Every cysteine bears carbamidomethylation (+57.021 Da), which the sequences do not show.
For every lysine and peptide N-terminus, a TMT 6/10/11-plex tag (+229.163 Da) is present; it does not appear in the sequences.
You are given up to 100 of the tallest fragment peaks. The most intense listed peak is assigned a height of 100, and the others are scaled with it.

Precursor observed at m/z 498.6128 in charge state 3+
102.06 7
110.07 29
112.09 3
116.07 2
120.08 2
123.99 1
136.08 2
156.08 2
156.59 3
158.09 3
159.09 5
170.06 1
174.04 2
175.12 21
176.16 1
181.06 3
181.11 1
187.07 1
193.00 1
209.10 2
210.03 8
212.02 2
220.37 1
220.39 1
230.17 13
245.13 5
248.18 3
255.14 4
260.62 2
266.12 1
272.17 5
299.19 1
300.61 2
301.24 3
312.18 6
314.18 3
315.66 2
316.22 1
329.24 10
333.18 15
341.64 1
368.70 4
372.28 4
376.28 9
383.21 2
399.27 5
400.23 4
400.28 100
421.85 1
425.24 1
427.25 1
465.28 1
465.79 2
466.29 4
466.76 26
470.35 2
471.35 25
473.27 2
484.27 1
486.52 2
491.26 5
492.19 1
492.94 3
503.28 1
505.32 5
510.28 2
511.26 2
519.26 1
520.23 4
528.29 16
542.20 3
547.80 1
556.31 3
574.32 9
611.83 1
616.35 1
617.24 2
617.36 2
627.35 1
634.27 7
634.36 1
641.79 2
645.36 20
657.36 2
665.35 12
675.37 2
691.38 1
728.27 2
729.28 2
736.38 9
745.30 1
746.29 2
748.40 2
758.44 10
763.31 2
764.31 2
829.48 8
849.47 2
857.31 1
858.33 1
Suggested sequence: GWTALAHQQPR
Probability correct: 99%
Modified residues: only the fixed ones
Molecular formula: C64[13C]4H105N20[15N]O17
Precursor error: +4.3 ppm
Matched intensity: 39%
Cleavages seen: 9 of 10
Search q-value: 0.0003
Protein: Cyclic nucleotide-binding domain-containing protein (E8L03_01095, A0ABX6NDD5)
Protein positions: 80-90
Stretches of unproven order: G1-W2
Ion assignments: Imm-H 110.07; y1 175.12; b4 645.36; y4 528.29; y5²⁺ 333.18; intact tag 230.17; y5 665.35; b5 758.44; y6 736.38; b3 574.32; b6 829.48; y2 272.17; Imm-W 159.09; y3 400.23; y6²⁺ 368.70; y2-NH3 255.14; y1-NH3 158.09; b3-H2O 556.31; Imm-R-NH3 112.09; precursor-NH3³⁺ 492.94; y7 849.47; y4-H2O 510.28; y4-NH3 511.26; b2 473.27; a4 617.36; b8²⁺ 547.80; y7²⁺ 425.24; b9²⁺ 611.83; b4-H2O 627.35

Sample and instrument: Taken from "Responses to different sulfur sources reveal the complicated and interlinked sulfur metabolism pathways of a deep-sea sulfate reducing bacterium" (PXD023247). The sample derives from Oceanidesulfovibrio marinus. Experimental condition: run type: fraction series; strain: CS1; material: cells. The digestion used trypsin. Fragment spectra were generated by HCD and measured on Q Exactive Plus.